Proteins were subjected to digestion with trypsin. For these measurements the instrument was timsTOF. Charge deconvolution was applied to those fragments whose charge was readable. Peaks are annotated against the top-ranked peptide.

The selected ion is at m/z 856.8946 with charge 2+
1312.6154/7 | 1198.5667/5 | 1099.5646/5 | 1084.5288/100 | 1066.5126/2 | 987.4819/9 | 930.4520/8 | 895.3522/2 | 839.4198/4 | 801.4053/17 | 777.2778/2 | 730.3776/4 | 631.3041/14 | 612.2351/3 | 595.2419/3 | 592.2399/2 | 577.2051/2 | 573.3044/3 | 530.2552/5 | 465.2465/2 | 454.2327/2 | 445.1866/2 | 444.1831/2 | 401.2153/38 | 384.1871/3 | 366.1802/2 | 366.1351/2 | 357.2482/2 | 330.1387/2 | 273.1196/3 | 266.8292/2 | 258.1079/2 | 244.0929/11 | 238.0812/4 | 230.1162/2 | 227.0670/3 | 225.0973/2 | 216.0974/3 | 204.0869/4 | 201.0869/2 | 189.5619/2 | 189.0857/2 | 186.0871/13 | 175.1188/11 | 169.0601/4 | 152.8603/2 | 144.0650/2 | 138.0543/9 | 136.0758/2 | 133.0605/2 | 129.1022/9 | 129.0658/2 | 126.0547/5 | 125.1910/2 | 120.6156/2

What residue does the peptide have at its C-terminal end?
It is arginine (R).

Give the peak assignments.
y1 +R 175.1188 | y3 +PE 401.2153 | y4 +E 530.2552 | y5 +T 631.3041 | y6 +V 730.3776 | y7 +A 801.4053 | y8 +E 930.4520 | y9 +G 987.4819 | y10 +P 1084.5288 | y11 +N 1198.5667 | y12 +N 1312.6154 | b2 +GQ 186.0871 | b3 +S 273.1196 | y3-NH3 384.1871 | y10-H2O 1066.5126 | b2-NH3 169.0601 | b6-NH3 612.2351 | b9-NH3 895.3522 | internal EA 201.0869 | internal QS 216.0974 | internal GEA 258.1079 | internal SQN 330.1387 | internal SQNN 444.1831 | internal PGEAV 454.2327

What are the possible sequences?
GQSQNNPGEAVTEPER
Probability correct: 99%